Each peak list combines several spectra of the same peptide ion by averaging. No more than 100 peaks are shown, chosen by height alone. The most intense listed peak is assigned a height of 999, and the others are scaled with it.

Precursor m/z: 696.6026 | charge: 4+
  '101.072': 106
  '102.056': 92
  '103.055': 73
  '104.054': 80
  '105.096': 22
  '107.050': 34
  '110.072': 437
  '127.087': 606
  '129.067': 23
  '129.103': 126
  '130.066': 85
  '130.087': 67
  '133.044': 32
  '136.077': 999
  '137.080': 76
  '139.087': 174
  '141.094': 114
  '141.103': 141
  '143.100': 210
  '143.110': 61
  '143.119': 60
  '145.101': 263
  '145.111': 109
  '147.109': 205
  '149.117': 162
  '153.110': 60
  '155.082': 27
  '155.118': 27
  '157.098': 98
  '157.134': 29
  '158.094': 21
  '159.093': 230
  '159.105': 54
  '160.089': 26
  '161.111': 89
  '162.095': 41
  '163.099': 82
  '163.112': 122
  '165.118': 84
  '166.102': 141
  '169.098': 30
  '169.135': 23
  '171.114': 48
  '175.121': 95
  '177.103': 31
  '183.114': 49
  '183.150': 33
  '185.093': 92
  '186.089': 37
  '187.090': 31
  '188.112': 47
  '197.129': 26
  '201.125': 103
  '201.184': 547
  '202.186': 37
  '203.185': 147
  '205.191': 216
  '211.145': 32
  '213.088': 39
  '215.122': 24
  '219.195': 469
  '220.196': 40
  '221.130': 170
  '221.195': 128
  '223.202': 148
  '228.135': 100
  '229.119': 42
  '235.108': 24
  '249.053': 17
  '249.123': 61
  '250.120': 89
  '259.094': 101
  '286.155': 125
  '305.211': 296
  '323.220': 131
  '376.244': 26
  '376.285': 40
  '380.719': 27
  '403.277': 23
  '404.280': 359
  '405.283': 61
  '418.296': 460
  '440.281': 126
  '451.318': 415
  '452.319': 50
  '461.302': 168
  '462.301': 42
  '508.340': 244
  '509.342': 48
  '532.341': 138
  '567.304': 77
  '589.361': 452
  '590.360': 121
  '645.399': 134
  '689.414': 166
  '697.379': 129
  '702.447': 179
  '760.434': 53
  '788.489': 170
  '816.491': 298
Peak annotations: y(1) at 451.32; y(2) at 508.34; y(3) at 645.40; y(4) at 760.43; y(4)++ at 380.72; b(1) at 404.28; b(2) at 461.30; b(3) at 532.34; b(4) at 589.36; b(5) at 702.45; b(6) at 816.49; a(1) at 376.29; a(6) at 788.49; internal GAG at 186.09; immonium H at 110.07; immonium Y at 136.08; intact tag at 305.21; immonium Y isotope at 137.08; b(1) isotope at 405.28; y(1) isotope at 452.32; b(2) isotope at 462.30; y(2) isotope at 509.34; b(4) isotope at 590.36
What it could be:
1. [+304.2054]-VGAGINYTTFFDN[+0.9840]GFNDHGK[+304.2054] (prob. 0.80)
2. [+304.2054]-VGAGINYTTFFDNGFN[+0.9840]DHGK[+304.2054] (prob. 0.20)
Positional isomers that this scan does not fully resolve.
Species: Escherichia coli

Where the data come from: Species sampled: Escherichia coli. MS/MS fragmentation: HCD.